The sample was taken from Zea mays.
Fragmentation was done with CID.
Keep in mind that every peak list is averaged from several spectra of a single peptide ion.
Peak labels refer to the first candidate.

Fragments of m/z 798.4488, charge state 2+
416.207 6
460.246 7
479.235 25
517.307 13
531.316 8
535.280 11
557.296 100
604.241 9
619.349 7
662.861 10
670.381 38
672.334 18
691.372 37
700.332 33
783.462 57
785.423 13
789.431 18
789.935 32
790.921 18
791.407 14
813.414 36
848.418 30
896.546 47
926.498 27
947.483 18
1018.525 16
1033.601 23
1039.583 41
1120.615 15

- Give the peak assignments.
  416.207 b(5)
460.246 y(4)
517.307 y(9)²⁺
557.296 y(5)
619.349 y(11)²⁺
662.861 y(12)²⁺
670.381 y(6)
672.334 a(7)
691.372 y(13)²⁺
700.332 b(7)
783.462 y(7)
785.423 a(8)
789.431 precursor-H2O²⁺
789.935 precursor-H2O²⁺ isotope
813.414 b(8)
896.546 y(8)
926.498 b(9)
1033.601 y(9)
1039.583 b(10)

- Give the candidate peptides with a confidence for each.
  TLGSGFHLLIPAVDR (near certain)

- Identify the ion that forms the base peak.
  The ion y(5) gives the peak at m/z 557.296; it corresponds to the last 5 residues (PAVDR), charge 1+.

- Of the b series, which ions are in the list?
  b5, b7, b8, b9 and b10.

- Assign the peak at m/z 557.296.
  The identity of the m/z 557.296 peak is y(5): the last 5 residues (PAVDR), charge 1+.

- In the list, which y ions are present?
  y4, y5, y6, y7, y8, y9, y11, y12 and y13.